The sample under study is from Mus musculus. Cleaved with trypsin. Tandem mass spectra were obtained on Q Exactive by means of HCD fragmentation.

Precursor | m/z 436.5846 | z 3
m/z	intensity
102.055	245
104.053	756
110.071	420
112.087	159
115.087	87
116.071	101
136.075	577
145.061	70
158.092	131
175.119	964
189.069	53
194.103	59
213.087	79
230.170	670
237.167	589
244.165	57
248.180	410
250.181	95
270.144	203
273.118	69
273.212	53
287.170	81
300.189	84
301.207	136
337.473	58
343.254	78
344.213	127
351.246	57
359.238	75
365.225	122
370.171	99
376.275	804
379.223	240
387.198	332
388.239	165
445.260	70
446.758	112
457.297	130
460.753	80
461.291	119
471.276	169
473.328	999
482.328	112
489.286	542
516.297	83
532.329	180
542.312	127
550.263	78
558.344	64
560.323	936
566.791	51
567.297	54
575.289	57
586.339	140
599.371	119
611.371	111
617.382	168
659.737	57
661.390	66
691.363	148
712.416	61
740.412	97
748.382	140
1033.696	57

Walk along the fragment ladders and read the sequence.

The precursor is at m/z 436.5846, its charge is 3+, and its neutral mass is 1306.732 Da.

From a start of water plus a proton (19.018), the y ions read from the C-terminal end:
y1 376.275: +357.257 = K(+229.16)
y2 473.328: +97.053 = P
y4 617.382: +144.054 = a gap that may be G + S (this step gives no order)
Interval from the last y ion to the full peptide (MH+): 690.36 = a gap of unknown composition

b ions, from the N-terminus, starting at a proton (1.007):
b1 301.207: +300.200 = A with the terminal +229.16
b2 388.239: +87.032 = S
b3 489.286: +101.047 = T
b4 560.323: +71.037 = A
b5 691.363: +131.040 = M
b6 748.382: +57.019 = G
Last b ion to whole peptide (MH+, less water): 541.35 = a gap of unknown composition

The complement of y 473.328 lies 87.04 from b 748.382: S

The peptide in the match is [TMT6plex]-ASTAMGSPK[TMT6plex], at 1306.732 Da by calculation.

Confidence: almost certain
Fragment assignments: [(376.275, "y(1)"), (473.328, "y(2)"), (237.167, "y(2)^2"), (617.382, "y(4)"), (460.753, "y(7)^2"), (301.207, "b(1)"), (388.239, "b(2)"), (489.286, "b(3)"), (560.323, "b(4)"), (691.363, "b(5)"), (748.382, "b(6)"), (599.371, "y(4)-H2O"), (300.189, "y(4)-H2O^2"), (471.276, "b(3)-H2O"), (542.312, "b(4)-H2O"), (273.212, "a(1)"), (461.291, "a(3)"), (532.329, "a(4)"), (145.061, "internal GS"), (189.069, "internal MG"), (104.053, "Imm-M"), (230.170, "tag ion")]